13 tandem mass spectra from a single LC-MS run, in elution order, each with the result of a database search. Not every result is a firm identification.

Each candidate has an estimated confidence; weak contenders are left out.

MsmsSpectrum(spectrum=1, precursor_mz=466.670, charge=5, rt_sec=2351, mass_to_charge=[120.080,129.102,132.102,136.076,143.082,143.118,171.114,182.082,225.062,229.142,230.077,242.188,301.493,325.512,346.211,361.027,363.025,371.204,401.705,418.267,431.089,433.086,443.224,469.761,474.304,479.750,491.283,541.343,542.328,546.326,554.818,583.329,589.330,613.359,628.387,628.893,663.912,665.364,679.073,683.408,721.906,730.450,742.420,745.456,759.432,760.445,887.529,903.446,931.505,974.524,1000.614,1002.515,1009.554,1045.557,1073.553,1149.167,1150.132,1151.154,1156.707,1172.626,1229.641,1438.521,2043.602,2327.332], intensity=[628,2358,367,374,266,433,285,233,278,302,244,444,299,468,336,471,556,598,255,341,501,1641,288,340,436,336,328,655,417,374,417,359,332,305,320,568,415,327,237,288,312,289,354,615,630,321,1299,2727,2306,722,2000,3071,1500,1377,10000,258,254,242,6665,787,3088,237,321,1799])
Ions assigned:
120.08 b_2-NH3(2+)
371.20 b_3
401.71 b_6(2+)
443.22 b_7-H2O(2+)
542.33 y_10-NH3(2+)
628.89 y_12(2+)
742.42 y_7-H2O
903.45 b_7
974.52 a_8
1002.52 b_8
1009.55 b_9-CH4SO
1045.56 a_9
1073.55 b_9
1172.63 b_10
1229.64 b_11
Sequences that fit:
1) VRDM(+15.99)RQTVAVGVIKNVEKKSG-(-0.98) (90%)
Intensity explained: 44% | Species: Homo sapiens | Order not fixed by the main ion series: V1-D3, M4-Q6, V12-G21

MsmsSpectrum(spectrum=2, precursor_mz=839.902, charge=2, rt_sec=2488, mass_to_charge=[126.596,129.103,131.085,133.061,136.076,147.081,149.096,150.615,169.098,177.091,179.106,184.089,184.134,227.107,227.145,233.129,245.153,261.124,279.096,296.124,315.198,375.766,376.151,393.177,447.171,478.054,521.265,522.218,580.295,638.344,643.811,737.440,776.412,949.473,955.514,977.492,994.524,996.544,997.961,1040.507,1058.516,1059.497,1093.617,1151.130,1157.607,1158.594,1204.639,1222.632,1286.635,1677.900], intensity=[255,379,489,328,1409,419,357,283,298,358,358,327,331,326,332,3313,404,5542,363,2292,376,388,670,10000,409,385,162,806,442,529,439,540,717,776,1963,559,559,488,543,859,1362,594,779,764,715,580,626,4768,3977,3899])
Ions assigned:
133.06 y_1
136.08 imm Y
233.13 internal PY-CO
261.12 internal PY
279.10 y_2-NH3
296.12 y_2
376.15 y_3-NH3
393.18 y_3
522.22 y_4
638.34 b_6-H2O
643.81 b_12(2+)
994.52 b_10-CH4SO
1040.51 b_10-H2O
1058.52 b_10
1157.61 b_11
1222.63 b_12-CH4SO
1286.64 b_12
Sequences that fit:
1) M(+15.99)PSPKVSDTVVEPYN (90%)
Intensity explained: 66% | Order not fixed by the main ion series: M1-V10

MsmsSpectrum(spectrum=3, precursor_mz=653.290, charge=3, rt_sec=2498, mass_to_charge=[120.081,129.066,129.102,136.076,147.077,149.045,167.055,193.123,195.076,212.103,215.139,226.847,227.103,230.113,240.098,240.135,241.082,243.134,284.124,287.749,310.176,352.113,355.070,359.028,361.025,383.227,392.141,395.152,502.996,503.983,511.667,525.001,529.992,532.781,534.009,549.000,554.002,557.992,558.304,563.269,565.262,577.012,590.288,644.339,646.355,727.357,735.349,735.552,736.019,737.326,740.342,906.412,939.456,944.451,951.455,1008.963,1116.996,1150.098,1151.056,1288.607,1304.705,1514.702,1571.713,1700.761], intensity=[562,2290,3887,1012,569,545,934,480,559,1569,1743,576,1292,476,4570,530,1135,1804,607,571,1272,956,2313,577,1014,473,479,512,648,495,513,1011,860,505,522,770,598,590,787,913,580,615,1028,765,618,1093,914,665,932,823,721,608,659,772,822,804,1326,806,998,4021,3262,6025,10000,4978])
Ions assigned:
136.08 imm Y
147.08 y_2-NH3(2+)
227.10 internal PE
230.11 a_2
240.10 b_2-H2O
241.08 b_2-NH3
284.12 internal EGP
310.18 y_2
563.27 y_8(2+)
906.41 y_14-NH3(2+)
939.46 y_7
1288.61 y_9
1514.70 y_11
1571.71 y_12
1700.76 y_13
Sequences that fit:
1) EQEGPEYWDRETQKY (99%)
Intensity explained: 45% | Species: Homo sapiens | Order not fixed by the main ion series: E1-Q2, P5-E6, D9-Q13, K14-Y15

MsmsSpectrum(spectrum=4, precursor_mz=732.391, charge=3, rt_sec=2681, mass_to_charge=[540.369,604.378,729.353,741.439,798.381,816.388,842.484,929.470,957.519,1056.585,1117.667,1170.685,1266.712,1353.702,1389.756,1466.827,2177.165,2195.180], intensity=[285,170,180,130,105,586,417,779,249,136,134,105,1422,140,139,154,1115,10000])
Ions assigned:
604.38 y_5
729.35 b_6
741.44 y_6
798.38 b_7-H2O
816.39 b_7
842.48 y_7
929.47 b_8
957.52 y_8
1056.59 y_9
1266.71 y_11
1353.70 b_12
1466.83 y_13
2195.18 p
Sequences that fit:
1) RETNLDSLPLVDTHSKRTL (90%)
Intensity explained: 89% | Species: Homo sapiens | Order not fixed by the main ion series: R1-D6, P9-L10, S15-L19

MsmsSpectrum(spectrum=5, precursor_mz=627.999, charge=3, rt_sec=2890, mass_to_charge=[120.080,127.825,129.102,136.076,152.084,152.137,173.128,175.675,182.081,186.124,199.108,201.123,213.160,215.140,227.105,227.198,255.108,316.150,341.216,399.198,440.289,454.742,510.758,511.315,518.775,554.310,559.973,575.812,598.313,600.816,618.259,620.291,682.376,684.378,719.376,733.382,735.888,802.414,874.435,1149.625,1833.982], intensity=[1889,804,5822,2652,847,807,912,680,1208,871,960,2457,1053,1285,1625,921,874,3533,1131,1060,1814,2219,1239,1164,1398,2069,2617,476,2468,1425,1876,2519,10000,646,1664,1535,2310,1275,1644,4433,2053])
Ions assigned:
120.08 imm F
454.74 b_7(2+)
518.78 b_8(2+)
600.82 y_11(2+)
620.29 y_6
682.38 b_5
733.38 y_7
1149.63 b_9
Sequences that fit:
1) RQLFHPEQLITGKEDA (45%)
2) RQIFHPEQLITGKEDA (45%)
The sequence fits with Ile and with Leu.

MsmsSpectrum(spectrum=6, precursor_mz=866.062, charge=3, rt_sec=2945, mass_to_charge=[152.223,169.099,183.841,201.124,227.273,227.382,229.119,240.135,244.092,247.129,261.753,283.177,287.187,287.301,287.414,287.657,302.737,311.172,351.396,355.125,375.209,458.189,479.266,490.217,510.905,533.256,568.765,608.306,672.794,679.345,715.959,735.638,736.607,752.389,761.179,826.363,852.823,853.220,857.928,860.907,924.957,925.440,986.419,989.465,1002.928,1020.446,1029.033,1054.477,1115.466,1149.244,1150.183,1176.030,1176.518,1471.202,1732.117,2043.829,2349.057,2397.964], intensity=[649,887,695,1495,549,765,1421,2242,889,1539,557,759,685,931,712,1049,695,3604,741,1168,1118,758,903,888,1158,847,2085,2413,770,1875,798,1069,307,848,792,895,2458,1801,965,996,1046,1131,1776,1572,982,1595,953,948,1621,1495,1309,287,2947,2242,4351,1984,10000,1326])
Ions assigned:
169.10 b_2
229.12 y_2-H2O
240.14 b_3
247.13 y_2
283.18 a_4
311.17 b_4
458.19 internal AEEQ
479.27 b_6
490.22 y_4
608.31 b_7
672.79 y_11-NH3(2+)
679.35 b_8
924.96 b_18(2+)
986.42 y_17-NH3(2+)
989.47 b_19(2+)
Sequences that fit:
1) PAAAPAEAEEQAVEARQEEEQDLD (90%)
Intensity explained: 27% | Species: Homo sapiens | Order not fixed by the main ion series: P1-A2, P5-A6, E9-E18, Q21-D22, L23-D24

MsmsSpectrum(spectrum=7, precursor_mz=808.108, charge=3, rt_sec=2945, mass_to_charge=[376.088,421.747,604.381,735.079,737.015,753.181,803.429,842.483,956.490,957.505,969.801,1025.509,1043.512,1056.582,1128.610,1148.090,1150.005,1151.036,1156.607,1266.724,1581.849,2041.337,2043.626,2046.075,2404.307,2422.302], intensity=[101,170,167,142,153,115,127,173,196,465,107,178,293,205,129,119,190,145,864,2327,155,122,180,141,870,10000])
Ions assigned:
421.75 y_7(2+)
604.38 y_5
842.48 y_7
956.49 b_8
957.51 y_8
1025.51 b_9-H2O
1043.51 b_9
1056.58 y_9
1128.61 a_10
1156.61 b_10
1266.72 y_11
1581.85 y_14
2422.30 p
Sequences that fit:
1) NLRETNLDSLPLVDTHSKRTL (90%)
Intensity explained: 86% | Species: Homo sapiens | Order not fixed by the main ion series: N1-L7, P11-L12, T15-H16, S17-L21

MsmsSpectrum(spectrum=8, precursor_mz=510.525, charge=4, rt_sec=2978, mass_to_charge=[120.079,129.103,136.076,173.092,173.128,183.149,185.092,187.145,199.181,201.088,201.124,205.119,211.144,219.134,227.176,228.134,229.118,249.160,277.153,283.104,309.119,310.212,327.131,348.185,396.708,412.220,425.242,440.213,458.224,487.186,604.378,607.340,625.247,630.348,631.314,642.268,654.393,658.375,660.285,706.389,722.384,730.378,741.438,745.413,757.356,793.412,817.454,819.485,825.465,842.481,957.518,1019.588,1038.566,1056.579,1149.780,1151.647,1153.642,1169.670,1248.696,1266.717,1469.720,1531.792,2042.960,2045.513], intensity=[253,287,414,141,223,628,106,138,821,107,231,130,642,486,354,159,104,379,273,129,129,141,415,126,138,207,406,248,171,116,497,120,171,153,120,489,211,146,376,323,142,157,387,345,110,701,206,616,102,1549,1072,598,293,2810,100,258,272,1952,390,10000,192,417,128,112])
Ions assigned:
173.13 internal SL-CO
183.15 internal LP-CO
201.12 internal SL
211.14 internal LP
228.13 internal NL
229.12 internal LD
310.21 internal PLV
327.13 b_3-H2O
425.24 internal PLVD
440.21 b_4-H2O
458.22 b_4
604.38 y_5
642.27 b_6-H2O
660.29 b_6
741.44 y_6
825.47 y_7-NH3
842.48 y_7
957.52 y_8
1038.57 y_9-H2O
1056.58 y_9
1151.65 y_10-H2O
1169.67 y_10
1248.70 y_11-H2O
1266.72 y_11
Sequences that fit:
1) ETNLDSLPLVDTHSKRTL (99%)
Intensity explained: 70% | Species: Homo sapiens | Order not fixed by the main ion series: E1-L4, D5-S6, S14-L18

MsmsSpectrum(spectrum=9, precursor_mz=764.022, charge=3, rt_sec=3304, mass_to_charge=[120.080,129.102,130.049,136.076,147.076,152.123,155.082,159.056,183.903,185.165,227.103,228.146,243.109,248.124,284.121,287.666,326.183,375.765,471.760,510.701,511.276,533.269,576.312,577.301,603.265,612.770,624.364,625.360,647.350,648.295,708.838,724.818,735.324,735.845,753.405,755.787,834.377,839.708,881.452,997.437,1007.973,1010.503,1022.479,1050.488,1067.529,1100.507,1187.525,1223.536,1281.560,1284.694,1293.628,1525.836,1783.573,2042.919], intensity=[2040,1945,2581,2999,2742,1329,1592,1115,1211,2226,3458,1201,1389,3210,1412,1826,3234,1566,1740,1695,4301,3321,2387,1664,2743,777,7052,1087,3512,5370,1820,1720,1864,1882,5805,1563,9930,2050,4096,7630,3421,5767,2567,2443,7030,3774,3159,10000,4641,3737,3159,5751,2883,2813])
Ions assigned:
136.08 imm Y
155.08 internal GP
227.10 internal PE
228.15 b_2
511.28 b_4
533.27 y_4
603.27 y_9-H2O(2+)
624.36 b_5
648.30 y_5
753.41 b_6
834.38 y_6
997.44 y_7
1010.50 b_8
1067.53 b_9
1223.54 y_9
1293.63 b_11
Sequences that fit:
1) RAPWIEQEGPEYWDQETR (99%)
Intensity explained: 47% | Species: Homo sapiens | Order not fixed by the main ion series: R1-A2, P3-W4, Q7-E8, P10-E11, Q15-R18

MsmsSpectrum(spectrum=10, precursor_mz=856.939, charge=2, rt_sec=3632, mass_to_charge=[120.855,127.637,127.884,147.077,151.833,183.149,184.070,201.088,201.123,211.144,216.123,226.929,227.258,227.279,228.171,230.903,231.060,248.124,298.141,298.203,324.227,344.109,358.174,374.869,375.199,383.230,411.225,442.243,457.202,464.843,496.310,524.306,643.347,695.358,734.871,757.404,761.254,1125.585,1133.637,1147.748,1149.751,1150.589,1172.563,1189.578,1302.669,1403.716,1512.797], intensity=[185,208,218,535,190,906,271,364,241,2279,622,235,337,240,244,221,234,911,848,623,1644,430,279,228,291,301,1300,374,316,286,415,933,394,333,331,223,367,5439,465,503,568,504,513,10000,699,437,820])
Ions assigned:
147.08 y_1
183.15 internal PL-CO
201.09 b_2
211.14 internal PL
248.12 y_2
298.14 b_3
324.23 internal PLL
358.17 y_3-H2O
383.23 a_4
411.23 b_4
524.31 b_5
1125.59 y_9-CH4SO
1172.56 y_9-NH3
1189.58 y_9
1302.67 y_10
1512.80 y_12
Sequences that fit:
1) AEPLLPWNRM(+15.99)LQTQ (90%)
Intensity explained: 73% | Species: Homo sapiens | Order not fixed by the main ion series: A1-E2, P6-Q12

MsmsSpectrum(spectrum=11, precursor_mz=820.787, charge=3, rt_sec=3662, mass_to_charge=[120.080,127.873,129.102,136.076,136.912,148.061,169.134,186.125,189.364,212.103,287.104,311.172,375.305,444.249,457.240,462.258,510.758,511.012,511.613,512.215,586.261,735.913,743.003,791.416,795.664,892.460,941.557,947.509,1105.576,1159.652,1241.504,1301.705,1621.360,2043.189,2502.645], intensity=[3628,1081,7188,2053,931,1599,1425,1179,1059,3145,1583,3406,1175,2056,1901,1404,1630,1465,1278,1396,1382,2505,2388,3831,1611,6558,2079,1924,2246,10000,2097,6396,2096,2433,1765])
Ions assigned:
120.08 imm F
148.06 y_1
311.17 internal PVN
444.25 y_4-H2O
462.26 y_4
791.42 y_7
892.46 y_8
941.56 b_9
1105.58 y_10
1159.65 b_11
1301.71 y_12
Sequences that fit:
1) VLKPGM(+15.99)VVTFAPVNVTTEVKSVE (90%)
Intensity explained: 48% | Order not fixed by the main ion series: V1-T9, F10-A11, P12-V13, N14-V15, T17-V19, K20-V22

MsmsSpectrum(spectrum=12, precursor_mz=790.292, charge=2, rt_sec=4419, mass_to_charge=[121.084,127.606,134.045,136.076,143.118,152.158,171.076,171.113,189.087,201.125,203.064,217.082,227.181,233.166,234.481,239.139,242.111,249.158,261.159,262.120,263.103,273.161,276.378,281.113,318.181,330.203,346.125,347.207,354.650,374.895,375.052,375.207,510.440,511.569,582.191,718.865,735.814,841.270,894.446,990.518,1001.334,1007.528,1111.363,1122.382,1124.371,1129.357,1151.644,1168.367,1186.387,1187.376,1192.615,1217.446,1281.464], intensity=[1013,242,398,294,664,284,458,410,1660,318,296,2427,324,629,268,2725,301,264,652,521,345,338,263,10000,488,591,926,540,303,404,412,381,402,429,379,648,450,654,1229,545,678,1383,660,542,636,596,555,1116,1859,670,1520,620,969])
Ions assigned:
134.05 y_1
143.12 internal GL-CO
171.11 internal GL
189.09 a_2
217.08 b_2
233.17 internal LF-CO
261.16 internal LF
262.12 internal GFG
263.10 y_2-H2O
281.11 y_2
318.18 internal FGL
346.13 b_3
1111.36 b_10-H2O
1122.38 b_11-CH4SO
1129.36 b_10
1168.37 b_11-H2O
1186.39 b_11
1281.46 b_12-H2O
Sequences that fit:
1) SEESDDDM(+15.99)GFGLFD (90%)
Intensity explained: 54% | Order not fixed by the main ion series: S1-E2, S4-F10
Probably mixed in: SGPFGQIFRPDNFV [z=2] - b_3 242.11, y_7 894.45, b_9 990.52, y_8 1007.53, y_10 1192.62

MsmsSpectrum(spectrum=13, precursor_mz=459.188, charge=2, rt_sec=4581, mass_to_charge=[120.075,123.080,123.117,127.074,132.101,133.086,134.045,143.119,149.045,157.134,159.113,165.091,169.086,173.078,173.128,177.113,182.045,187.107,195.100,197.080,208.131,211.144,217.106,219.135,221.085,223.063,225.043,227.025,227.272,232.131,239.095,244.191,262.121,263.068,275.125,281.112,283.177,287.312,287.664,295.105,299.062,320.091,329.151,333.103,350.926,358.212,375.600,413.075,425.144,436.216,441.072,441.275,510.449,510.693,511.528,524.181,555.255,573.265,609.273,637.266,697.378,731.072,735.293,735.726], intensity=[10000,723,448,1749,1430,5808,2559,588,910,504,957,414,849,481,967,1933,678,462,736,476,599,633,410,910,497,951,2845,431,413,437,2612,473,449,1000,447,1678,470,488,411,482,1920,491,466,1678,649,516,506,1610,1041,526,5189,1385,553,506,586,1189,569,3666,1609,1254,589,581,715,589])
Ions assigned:
134.05 y_1
263.07 b_2
281.11 y_2
320.09 b_3
524.18 b_5
573.27 b_6-CH4SO
609.27 a_6
637.27 b_6
Sequences that fit:
1) DM(+15.99)GFGLFD (90%)
Intensity explained: 17% | Order not fixed by the main ion series: D1-M2, F4-G5

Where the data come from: The sample is from Homo sapiens. The sample: strain: SU-DIPG35; material: cultured cells; health: diffuse intrinsic pontine glioma; medium: tumor stem medium; extract: HLA-A2 peptide pull-down (BB7.2); method: Q Exactive Plus, nanoLC-MS/MS DDA. Peptides analyzed as is, no protease digest.